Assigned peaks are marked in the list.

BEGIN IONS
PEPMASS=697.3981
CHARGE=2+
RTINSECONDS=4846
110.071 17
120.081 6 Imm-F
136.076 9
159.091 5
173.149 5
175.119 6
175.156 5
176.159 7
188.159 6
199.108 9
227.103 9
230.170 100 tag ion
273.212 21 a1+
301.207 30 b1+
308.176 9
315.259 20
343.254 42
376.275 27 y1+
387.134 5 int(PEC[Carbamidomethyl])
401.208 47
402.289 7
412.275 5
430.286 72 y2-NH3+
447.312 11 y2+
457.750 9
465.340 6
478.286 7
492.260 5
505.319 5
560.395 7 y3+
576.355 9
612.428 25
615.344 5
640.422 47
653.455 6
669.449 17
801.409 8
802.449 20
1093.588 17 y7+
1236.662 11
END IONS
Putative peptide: [TMT6plex]-APEC[Carbamidomethyl]FLAK[TMT6plex]
Assignment confidence: high, 98%
Competing matches: nothing close
Formula: C58[13C]8H106N12[15N]2O16S
Calculated monoisotopic mass: 1392.7841 Da
Explained intensity: 43%
Bonds covered: 4 of 7
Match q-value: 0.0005
Precursor neutral mass: 1392.782 Da
Order not fixed by the main ion series: P2-F5

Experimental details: The sample under study is from Canis lupus familiaris. Recorded for this sample: material: cerebrospinal fluid. Digestion: trypsin. The instrument used was Q Exactive Plus.